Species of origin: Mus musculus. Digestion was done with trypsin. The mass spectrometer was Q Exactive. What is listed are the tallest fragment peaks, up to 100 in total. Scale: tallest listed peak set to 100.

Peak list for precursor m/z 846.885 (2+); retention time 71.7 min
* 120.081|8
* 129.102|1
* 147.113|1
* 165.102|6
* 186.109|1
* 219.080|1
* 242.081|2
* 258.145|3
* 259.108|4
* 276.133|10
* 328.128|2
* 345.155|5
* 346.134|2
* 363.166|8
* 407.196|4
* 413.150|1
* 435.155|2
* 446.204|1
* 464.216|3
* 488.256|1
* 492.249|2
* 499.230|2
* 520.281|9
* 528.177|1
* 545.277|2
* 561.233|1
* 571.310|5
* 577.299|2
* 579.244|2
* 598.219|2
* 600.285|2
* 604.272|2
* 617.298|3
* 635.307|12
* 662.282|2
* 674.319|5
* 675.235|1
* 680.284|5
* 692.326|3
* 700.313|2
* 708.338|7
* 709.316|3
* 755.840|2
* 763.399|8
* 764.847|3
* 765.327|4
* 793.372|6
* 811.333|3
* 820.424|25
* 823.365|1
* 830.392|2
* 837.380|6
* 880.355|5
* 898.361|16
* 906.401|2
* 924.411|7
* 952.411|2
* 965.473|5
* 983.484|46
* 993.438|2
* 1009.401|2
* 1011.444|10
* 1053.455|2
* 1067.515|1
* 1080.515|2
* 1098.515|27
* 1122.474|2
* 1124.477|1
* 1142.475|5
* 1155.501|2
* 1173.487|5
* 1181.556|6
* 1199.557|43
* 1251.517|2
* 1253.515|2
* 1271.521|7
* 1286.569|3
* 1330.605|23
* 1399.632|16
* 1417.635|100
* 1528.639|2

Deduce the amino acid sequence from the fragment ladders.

From precursor m/z 846.885 and charge 2+, the neutral mass comes to 1691.755 Da.

y ladder, starting at 19.018 for water plus a proton, read from the C-terminus:
y1 147.113: +128.095 = K
y3 407.196: +260.083 = possibly E + M (order not shown)
y4 520.281: +113.085 = L/I
y5 635.307: +115.026 = D
y6 763.399: +128.092 = K
y7 820.424: +57.025 = G
y8 983.484: +163.060 = Y
y9 1098.515: +115.031 = D
y10 1199.557: +101.042 = T
y11 1330.605: +131.048 = M
MH+ - last y ion: 362.16 = an unresolved gap

b ladder from the N-terminus, baseline proton = 1.007:
b2 276.133: +275.126 = possibly F + Q, or K + M(+15.99) (order not shown)
b3 363.166: +87.033 = S
b? 1173.487: +810.321 = an unresolved gap
b? 1286.569: +113.082 = L/I
The gap from the last b ion to the whole peptide (MH+, less water) is 388.18, which corresponds to an unresolved gap

Together the steps give {275.126}SMTDYGKDL{260.083}K, with each open stretch written as its mass. Mass does not tell L from I, so L stands for either.

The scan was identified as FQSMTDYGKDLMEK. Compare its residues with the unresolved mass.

275.126 = FQ (calculated 275.127)
260.083 = ME (calculated 260.083)
Peptide mass: 1691.753 Da (calculated).

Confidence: 0.99
Fragment assignments:
120.081 imm. F
129.102 y1-H2O
147.113 y1
219.080 internal SM
258.145 y2-H2O
259.108 b2-NH3
276.133 b2
345.155 b3-H2O
363.166 b3
407.196 y3
435.155 internal SMTD
464.216 internal DYGK
488.256 internal KDLM
492.249 y8(2+)
520.281 y4
600.285 y10(2+)
617.298 y5-H2O
635.307 y5
700.313 b12-H2O(2+)
709.316 b12(2+)
763.399 y6
765.327 b13-NH3(2+)
820.424 y7
965.473 y8-H2O
983.484 y8
1080.515 y9-H2O
1098.515 y9
1173.487 b10
1181.556 y10-H2O
1199.557 y10
1286.569 b11
1330.605 y11
1399.632 y12-H2O
1528.639 b13-H2O